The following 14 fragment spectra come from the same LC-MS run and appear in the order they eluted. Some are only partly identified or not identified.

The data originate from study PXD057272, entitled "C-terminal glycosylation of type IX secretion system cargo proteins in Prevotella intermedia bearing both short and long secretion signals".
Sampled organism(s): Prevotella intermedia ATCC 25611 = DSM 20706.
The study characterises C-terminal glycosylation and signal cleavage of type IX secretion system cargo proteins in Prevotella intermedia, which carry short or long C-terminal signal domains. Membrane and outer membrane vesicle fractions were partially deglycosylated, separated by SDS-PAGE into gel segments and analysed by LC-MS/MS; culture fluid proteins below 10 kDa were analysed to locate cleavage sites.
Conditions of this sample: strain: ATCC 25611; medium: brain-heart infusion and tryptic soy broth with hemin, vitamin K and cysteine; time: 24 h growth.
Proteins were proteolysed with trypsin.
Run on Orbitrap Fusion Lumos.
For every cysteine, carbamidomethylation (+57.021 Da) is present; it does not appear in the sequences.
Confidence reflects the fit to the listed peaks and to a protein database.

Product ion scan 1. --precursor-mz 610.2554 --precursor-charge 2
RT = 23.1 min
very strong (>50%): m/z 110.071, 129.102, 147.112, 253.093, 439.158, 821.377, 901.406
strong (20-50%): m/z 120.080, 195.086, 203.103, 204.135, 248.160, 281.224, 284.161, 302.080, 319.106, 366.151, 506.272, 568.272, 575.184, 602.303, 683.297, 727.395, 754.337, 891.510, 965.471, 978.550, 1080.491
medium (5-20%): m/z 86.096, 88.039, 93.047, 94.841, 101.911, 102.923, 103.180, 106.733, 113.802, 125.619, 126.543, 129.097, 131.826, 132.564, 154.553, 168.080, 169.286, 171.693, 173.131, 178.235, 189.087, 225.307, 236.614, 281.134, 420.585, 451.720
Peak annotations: 120.08 imm F, 129.10 y1-18, 147.11 y1, 204.14 y2, 302.08 b3-17, 319.11 b3, 366.15 int M[+15.9949]FA, 568.27 y5, 683.30 y6, 754.34 y7, 901.41 y8
Possible sequences:
- NGM[+15.9949]FAN[+0.9840]NSYGK (strong, 95%)
Elemental formula: C51H74N14O19S; Cleavages seen: 6 of 10; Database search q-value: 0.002; Order taken from the database: N1-M3, N7-Y9

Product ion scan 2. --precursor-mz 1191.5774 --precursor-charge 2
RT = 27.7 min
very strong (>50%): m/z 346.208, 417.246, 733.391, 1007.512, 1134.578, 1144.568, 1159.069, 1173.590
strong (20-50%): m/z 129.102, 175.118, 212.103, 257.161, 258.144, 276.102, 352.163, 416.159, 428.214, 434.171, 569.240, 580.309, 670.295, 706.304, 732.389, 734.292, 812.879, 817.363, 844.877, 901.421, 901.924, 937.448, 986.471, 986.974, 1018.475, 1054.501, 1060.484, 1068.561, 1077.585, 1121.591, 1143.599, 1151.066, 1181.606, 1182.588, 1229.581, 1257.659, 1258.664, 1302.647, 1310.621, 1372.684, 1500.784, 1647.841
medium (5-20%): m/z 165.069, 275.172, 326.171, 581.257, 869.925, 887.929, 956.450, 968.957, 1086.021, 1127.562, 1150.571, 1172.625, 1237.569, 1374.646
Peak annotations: 129.10 y1-18, 212.10 b2-64, 257.16 y2-18, 258.14 y2-17, 275.17 y2, 276.10 b2, 346.21 y3, 416.16 b4-18, 417.25 y4, 428.21 int GEQL, 434.17 b4, 580.31 y5, 670.30 b6-64, 734.29 b6, 817.36 b7-64, 844.88 b14^2, 901.42 b15^2, 901.92 b15^2+i, 1007.51 y9, 1018.48 b17^2, 1060.48 b9-64, 1144.57 y10, 1159.07 p-64^2, 1237.57 b10, 1257.66 y11, 1258.66 y11+i, 1310.62 b11-64, 1372.68 y12, 1500.78 y13, 1647.84 y14
Possible sequences:
- M[+15.9949]QSAYHFKDLHGEQLYAAQK picked at isotope +1 (very strong, 99%)
Elemental formula: C106H157N29O32S; Cleavages seen: 13 of 19; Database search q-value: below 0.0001; Order taken from the database: M1-Q2, S3-A4, Y5-H6, G12-Q14, Q19-K20

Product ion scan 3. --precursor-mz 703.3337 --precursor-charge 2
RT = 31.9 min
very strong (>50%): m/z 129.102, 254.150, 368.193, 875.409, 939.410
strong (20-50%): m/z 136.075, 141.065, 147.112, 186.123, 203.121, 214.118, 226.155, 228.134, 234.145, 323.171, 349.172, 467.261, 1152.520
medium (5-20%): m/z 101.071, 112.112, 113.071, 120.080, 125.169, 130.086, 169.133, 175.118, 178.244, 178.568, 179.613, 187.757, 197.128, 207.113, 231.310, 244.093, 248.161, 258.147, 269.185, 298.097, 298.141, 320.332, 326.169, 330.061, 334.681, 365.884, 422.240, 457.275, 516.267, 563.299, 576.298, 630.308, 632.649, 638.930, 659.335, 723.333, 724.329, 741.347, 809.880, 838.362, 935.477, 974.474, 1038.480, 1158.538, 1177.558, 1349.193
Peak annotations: 113.07 a2, 129.10 y1-18, 130.09 y1-17, 141.07 b2, 147.11 y1, 186.12 int NV-28, 214.12 int NV, 226.16 a3, 228.13 int LN, 234.15 y2, 254.15 b3, 349.17 y3, 368.19 b4, 467.26 b5, 576.30 y5, 659.34 y6-64, 723.33 y6, 838.36 y7, 875.41 y8-64, 939.41 y8, 974.47 y9-64, 1038.48 y9, 1152.52 y10
Possible sequences:
- [+26.0157]-GGLNVTDM[+15.9949]NLDSK (strong, 90%)
Cleavages seen: 10 of 12; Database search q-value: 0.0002; From protein: Uncharacterized protein (CTM62_04450, A0A2D3M3Q3); Taxon: Prevotella intermedia; Order taken from the database: G1-G2, N9-L10

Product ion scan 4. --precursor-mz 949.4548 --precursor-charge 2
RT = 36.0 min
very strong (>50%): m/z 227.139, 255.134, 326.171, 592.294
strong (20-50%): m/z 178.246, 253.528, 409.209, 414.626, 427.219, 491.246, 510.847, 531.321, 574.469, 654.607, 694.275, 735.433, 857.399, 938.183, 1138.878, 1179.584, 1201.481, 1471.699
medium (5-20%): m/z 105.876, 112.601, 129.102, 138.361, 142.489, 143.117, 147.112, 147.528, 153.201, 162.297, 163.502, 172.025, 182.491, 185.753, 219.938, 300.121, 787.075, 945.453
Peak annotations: 129.10 y1-18, 147.11 y1, 227.14 a2, 255.13 b2, 326.17 b3, 409.21 b4-18, 427.22 b4, 491.25 y5, 592.29 y6, 1179.58 y12, 1471.70 y14
Possible sequences:
- [+26.0157]-VEATYETSGQTLTTDAGK (weak, 40%)

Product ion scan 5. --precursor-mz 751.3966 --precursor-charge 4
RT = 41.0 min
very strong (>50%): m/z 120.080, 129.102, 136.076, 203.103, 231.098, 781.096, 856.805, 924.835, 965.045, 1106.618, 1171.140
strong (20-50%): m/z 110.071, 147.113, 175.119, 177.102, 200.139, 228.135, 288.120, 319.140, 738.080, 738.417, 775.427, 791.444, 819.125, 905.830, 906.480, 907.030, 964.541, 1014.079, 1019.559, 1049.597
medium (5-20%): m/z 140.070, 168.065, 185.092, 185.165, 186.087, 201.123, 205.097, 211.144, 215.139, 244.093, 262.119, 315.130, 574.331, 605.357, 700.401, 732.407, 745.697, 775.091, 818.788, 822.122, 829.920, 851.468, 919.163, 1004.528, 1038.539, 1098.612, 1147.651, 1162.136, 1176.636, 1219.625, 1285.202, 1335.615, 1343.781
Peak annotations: -
Possible sequences: unidentified

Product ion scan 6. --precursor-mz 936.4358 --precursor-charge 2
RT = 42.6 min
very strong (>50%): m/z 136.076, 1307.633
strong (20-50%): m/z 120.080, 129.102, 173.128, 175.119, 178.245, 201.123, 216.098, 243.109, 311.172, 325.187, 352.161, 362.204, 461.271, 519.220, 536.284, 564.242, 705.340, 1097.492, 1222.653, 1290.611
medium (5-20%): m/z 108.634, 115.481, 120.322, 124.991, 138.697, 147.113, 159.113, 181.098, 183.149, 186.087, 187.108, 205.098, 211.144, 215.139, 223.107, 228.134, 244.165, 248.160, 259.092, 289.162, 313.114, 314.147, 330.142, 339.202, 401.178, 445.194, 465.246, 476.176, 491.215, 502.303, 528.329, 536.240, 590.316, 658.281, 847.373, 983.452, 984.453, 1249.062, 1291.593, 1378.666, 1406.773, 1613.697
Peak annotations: 120.08 imm F, 129.10 y1-18, 136.08 imm Y, 147.11 y1, 223.11 a2, 248.16 y2, 314.15 int QNA, 325.19 int PLN, 330.14 int SQN, 362.20 y3, 401.18 int SQNA, 461.27 y4, 476.18 b4-17, 491.22 int FDEV, 564.24 b5, 590.32 y5, 705.34 y6, 983.45 y8, 984.45 y8+i, 1097.49 y9, 1290.61 y11-17, 1307.63 y11, 1378.67 y12
Possible sequences:
- YSQNAPLNMFDEVNTK picked at isotope +1 (very strong, 99%)
Elemental formula: C81H123N21O28S; Cleavages seen: 10 of 15; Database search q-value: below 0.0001; Order taken from the database: Y1-N4, P6-L7, M9-F10

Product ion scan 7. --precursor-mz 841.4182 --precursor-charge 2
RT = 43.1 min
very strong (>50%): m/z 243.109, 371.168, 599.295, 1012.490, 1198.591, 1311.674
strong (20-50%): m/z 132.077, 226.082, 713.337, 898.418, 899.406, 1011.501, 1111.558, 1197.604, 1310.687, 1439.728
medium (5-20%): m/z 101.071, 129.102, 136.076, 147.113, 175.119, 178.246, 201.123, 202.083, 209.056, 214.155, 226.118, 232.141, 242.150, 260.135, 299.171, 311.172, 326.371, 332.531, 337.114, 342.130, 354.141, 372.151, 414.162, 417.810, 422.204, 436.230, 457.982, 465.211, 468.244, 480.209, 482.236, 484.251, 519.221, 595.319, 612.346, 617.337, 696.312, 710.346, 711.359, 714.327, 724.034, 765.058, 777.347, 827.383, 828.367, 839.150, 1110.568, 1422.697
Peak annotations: 101.07 imm Q, 136.08 imm Y, 175.12 y1, 201.12 int LS, 214.16 int QL-28, 226.08 b2-17, 232.14 y2, 242.15 int QL, 243.11 b2, 354.14 b3-17, 371.17 b3, 436.23 y4, 484.25 b4, 599.30 y5, 696.31 y6-17, 711.36 y13-18^2, 713.34 y6, 828.37 y7, 899.41 y8, 1012.49 y9, 1111.56 y10, 1198.59 y11, 1311.67 y12, 1422.70 y13-17, 1439.73 y13
Possible sequences:
- NQQLSVLAN[+0.9840]NYGFGR (moderate, 70%)
- NQQLSVLANN[+0.9840]YGFGR (very weak, 25%)

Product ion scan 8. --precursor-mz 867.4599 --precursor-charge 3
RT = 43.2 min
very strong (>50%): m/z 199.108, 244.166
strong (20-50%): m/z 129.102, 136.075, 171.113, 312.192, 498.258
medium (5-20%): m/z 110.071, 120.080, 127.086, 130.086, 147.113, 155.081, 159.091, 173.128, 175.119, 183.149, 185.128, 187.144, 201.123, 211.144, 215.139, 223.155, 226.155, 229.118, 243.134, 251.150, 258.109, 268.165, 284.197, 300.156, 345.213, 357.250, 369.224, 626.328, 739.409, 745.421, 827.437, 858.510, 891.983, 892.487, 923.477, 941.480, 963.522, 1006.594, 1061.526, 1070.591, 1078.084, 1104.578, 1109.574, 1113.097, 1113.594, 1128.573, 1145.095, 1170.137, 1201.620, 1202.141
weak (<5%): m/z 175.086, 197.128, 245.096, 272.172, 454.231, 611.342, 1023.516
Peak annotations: 129.10 y1-18, 130.09 y1-17, 136.08 imm Y, 147.11 y1, 171.11 a2, 183.15 int LP-28, 185.13 int AI, 199.11 b2, 201.12 int DI-28, 211.14 int LP, 215.14 int IE-28, 226.16 y2-18, 229.12 int DI, 243.13 int IE, 244.17 y2, 245.10 int PM[+15.9949], 258.11 int EQ, 284.20 a3, 300.16 int IAD, 312.19 b3, 357.25 y3, 498.26 b5, 611.34 b6, 1006.59 y9-64, 1070.59 y9, 1109.57 y18^2, 1113.10 y19-64^2, 1113.59 y19-64^2+i, 1145.10 y19^2
Possible sequences:
- [+26.0157]-TAIADIEEQYKKNPM[+15.9949]IEQVLPK (very weak, 35%)

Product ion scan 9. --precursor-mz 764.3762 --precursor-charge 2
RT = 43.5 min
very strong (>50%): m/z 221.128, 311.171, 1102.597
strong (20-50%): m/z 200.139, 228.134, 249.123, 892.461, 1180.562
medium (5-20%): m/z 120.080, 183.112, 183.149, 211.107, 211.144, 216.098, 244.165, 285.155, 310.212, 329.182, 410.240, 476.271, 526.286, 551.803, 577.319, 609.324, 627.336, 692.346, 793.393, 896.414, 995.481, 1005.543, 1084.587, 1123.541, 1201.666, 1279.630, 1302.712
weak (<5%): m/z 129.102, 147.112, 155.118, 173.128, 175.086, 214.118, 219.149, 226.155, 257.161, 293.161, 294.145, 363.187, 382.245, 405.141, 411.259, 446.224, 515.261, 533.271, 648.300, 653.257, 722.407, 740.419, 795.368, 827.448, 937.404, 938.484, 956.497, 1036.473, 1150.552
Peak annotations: 120.08 imm F, 129.10 y1-18, 147.11 y1, 214.12 int VGG, 221.13 a2, 226.16 y2-18, 228.13 int GAV, 244.17 y2, 249.12 b2, 285.16 int VGGA, 329.18 int GAVT, 405.14 int W[+15.9949]SD, 446.22 y4, 515.26 b6-18, 533.27 b6, 648.30 y5, 795.37 y6, 896.41 y7, 995.48 y8, 1123.54 y10, 1180.56 y11, 1279.63 y12
Possible sequences:
- TFVGGAVTFW[+15.9949]SDPK (strong, 90%)
Elemental formula: C72H102N16O21; Cleavages seen: 10 of 13; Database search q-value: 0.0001; Order taken from the database: T1-F2, G5-A6, S11-D12

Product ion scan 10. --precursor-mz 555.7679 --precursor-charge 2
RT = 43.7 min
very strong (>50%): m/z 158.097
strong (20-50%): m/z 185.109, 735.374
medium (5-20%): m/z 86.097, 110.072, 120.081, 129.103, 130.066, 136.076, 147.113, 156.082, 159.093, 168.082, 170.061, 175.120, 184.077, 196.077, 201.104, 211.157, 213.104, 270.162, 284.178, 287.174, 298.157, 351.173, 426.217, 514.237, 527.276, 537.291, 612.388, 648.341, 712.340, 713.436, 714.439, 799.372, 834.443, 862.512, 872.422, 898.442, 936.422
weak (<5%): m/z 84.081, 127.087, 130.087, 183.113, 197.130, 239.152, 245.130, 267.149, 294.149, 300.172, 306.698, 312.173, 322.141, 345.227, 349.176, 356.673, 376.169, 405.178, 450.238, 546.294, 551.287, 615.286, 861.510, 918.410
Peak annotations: 84.08 imm K-17, 129.10 y1-18, 130.09 y1-17, 136.08 imm Y, 147.11 y1, 159.09 imm W, 185.11 a1, 213.10 b1, 284.18 a2, 287.17 y3-64, 294.15 y2, 312.17 b2, 322.14 int TYG, 351.17 y3, 356.67 y6^2, 450.24 y4-64, 514.24 y4, 551.29 y5-64, 615.29 y5, 648.34 y6-64, 712.34 y6, 735.37 y7-64, 799.37 y7, 834.44 y8-64, 898.44 y8
Possible sequences:
- [+26.0157]-WVSPTYGM[+15.9949]K (strong, 85%)
Cleavages seen: 8 of 8; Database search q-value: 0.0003; Order taken from the database: none

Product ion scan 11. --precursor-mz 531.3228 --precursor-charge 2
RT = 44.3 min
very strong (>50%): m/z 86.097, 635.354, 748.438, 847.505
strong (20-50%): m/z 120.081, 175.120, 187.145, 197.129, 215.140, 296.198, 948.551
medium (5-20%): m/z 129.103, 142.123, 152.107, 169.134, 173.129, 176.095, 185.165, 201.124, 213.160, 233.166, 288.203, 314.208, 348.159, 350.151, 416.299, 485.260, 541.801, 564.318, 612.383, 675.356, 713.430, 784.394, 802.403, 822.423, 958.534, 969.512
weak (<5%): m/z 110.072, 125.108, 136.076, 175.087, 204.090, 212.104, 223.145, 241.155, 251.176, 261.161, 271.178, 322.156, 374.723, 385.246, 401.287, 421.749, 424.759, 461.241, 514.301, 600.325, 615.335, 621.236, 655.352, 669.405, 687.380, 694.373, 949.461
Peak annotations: 86.10 imm L/I, 173.13 int TV-28, 175.12 y1, 185.17 int VI-28, 187.15 a2, 197.13 b2-18, 201.12 int TV, 213.16 int VI, 215.14 b2, 271.18 y2-17, 288.20 y2, 296.20 b3-18, 314.21 b3, 348.16 int IAM[+31.9898], 374.72 y6^2, 385.25 int TVIA, 401.29 y3, 461.24 int IAM[+31.9898]I, 564.32 y4, 635.35 y5, 748.44 y6, 847.51 y7, 948.55 y8
Possible sequences:
- LTVIAM[+31.9898]IIR (strong, 90%)
Elemental formula: C47H88N12O13S; Cleavages seen: 8 of 8; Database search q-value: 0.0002; Order taken from the database: none

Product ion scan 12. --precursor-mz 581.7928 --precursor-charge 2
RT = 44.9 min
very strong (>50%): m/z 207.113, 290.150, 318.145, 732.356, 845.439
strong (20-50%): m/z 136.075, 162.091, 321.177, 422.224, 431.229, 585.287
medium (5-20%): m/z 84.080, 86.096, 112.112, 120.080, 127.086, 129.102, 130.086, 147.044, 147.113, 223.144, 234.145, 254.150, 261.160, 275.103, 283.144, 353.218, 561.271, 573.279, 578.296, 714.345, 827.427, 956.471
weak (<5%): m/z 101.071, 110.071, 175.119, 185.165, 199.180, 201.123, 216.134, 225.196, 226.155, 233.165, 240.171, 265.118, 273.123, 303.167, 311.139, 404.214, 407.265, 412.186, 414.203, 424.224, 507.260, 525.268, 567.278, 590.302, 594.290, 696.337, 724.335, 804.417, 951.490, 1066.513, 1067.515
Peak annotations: 84.08 imm K-17, 86.10 imm L/I, 101.07 imm Q, 120.08 imm F, 129.10 y1-18, 130.09 y1-17, 136.08 imm Y, 147.11 y1, 162.09 a1, 216.13 y2-18, 233.17 int IF-28, 234.15 y2, 261.16 int IF, 265.12 int YT, 283.14 int FY-28, 290.15 a2, 303.17 y3-18, 311.14 int FY, 318.15 b2, 321.18 y3, 404.21 y4-18, 412.19 int FYT, 414.20 b3-17, 422.22 y4, 424.22 int IFY, 431.23 b3, 525.27 int IFYT, 561.27 b4-17, 567.28 y5-18, 573.28 p-17^2, 578.30 b4, 585.29 y5, 714.35 y6-18, 724.34 b5-17, 732.36 y6, 827.43 y7-18, 845.44 y7, 956.47 y8-17
Possible sequences:
- [+26.0157]-YQIFYTSSK (strong, 85%)
Cleavages seen: 7 of 8; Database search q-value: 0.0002; Order taken from the database: Y1-Q2

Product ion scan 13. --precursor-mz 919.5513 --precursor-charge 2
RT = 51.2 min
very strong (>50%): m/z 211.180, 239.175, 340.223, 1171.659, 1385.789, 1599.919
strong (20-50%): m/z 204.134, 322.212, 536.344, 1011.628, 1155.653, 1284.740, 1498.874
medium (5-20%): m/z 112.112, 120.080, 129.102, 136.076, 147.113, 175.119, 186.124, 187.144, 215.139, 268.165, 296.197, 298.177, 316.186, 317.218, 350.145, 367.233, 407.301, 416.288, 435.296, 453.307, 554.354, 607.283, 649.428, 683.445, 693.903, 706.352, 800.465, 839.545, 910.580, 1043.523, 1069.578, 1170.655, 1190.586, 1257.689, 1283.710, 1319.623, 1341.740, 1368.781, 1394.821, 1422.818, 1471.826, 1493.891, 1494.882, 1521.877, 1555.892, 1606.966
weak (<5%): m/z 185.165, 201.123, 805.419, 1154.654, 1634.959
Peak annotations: 112.11 a1, 129.10 y1-18, 147.11 y1, 186.12 y2-18, 187.14 int TI-28, 201.12 int VT, 204.13 y2, 211.18 a2, 215.14 int TI, 239.18 b2, 268.17 int PGI, 298.18 int TIT-18, 316.19 int TIT, 317.22 y3, 322.21 b3-18, 340.22 b3, 367.23 int PGIV, 416.29 y4, 435.30 b4-18, 453.31 b4, 536.34 b5-18, 554.35 b5, 649.43 b6-18, 683.45 y7, 800.47 y15^2, 839.55 y8, 910.58 y9, 1011.63 y10, 1155.65 b10, 1171.66 y11, 1284.74 y12, 1385.79 y13, 1394.82 a13, 1422.82 b13, 1493.89 a14, 1494.88 a14+i, 1498.87 y14, 1521.88 b14, 1599.92 y15, 1606.97 a15, 1634.96 b15
Possible sequences:
- [+26.0157]-LVTITICTARPGIVIGK (strong, 85%)
Cleavages seen: 13 of 16; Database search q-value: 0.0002; Order taken from the database: L1-V2, P11-I13

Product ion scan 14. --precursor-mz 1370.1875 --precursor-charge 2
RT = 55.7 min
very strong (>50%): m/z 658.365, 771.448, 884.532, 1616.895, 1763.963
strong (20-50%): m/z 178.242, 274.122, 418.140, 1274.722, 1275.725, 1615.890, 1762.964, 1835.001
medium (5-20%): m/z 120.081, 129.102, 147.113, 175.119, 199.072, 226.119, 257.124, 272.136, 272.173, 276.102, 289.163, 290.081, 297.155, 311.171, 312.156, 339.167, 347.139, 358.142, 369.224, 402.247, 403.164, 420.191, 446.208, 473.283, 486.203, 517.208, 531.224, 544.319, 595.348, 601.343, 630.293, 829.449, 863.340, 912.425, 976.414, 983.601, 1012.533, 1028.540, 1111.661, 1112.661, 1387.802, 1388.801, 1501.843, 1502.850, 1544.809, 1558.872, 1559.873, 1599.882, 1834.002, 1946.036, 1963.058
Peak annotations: 120.08 imm F, 175.12 y1, 257.12 int GGAA, 272.14 y2-17, 274.12 b2, 276.10 int M[+15.9949]Q, 289.16 y2, 290.08 int CE, 347.14 int M[+15.9949]QA, 402.25 y3, 403.16 b3, 418.14 int CEQ, 446.21 int VM[+15.9949]QA, 473.28 y4, 517.21 int CEQV, 531.22 b4, 544.32 y5, 601.34 y6, 630.29 b5, 658.37 y7, 771.45 y8, 884.53 y9, 912.43 b8-64, 983.60 y10, 1111.66 y11, 1112.66 y11+i, 1274.72 y12, 1275.73 y12+i, 1387.80 y13, 1388.80 y13+i, 1501.84 y14, 1502.85 y14+i, 1558.87 y15, 1559.87 y15+i, 1615.89 y16, 1616.90 y16+i, 1762.96 y17, 1763.96 y17+i, 1834.00 y18, 1835.00 y18+i
Possible sequences:
- ICEQVM[+15.9949]QAFGGNIYQVIIGGAALNR picked at isotope +1 (moderate, 70%)
- ICEQVM[+15.9949]Q[+0.9840]AFGGNIYQVIIGGAALNR (very weak, 10%)
- ICEQVM[+15.9949]QAFGGN[+0.9840]IYQVIIGGAALNR (very weak, 5%)